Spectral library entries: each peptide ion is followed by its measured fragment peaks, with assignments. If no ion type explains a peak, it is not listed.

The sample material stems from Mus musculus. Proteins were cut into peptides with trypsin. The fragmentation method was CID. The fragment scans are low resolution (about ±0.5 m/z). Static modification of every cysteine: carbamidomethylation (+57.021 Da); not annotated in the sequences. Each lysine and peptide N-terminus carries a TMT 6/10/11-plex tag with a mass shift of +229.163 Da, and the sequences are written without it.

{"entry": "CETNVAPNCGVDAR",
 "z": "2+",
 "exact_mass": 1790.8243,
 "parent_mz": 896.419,
 "peaks": {"390.22": [7, "b1"], "491.22": [4, "a2"], "517.21": [3, "y5"], "519.16": [18, "b2"], "620.26": [7, "b3"], "677.25": [3, "y6"], "734.22": [22, "b4"], "805.29": [8, "a5"], "833.41": [57, "b5"], "871.16": [4, "y8-NH3"], "876.30": [3, "a6"], "904.37": [64, "b6"], "942.34": [3, "y9-NH3"], "959.30": [35, "y9"], "960.48": [3, "y9 M+1"], "1058.33": [10, "y10"], "1115.47": [3, "b8"], "1172.43": [6, "y11"], "1173.43": [1, "y11 M+1"], "1273.69": [21, "y12"], "1402.65": [8, "y13"], "1431.45": [4, "b11"], "1529.68": [6, "b12-NH3"], "1546.62": [100, "b12"], "1547.76": [16, "b12 M+1"], "1617.53": [6, "b13"]}}
Probability: 0.99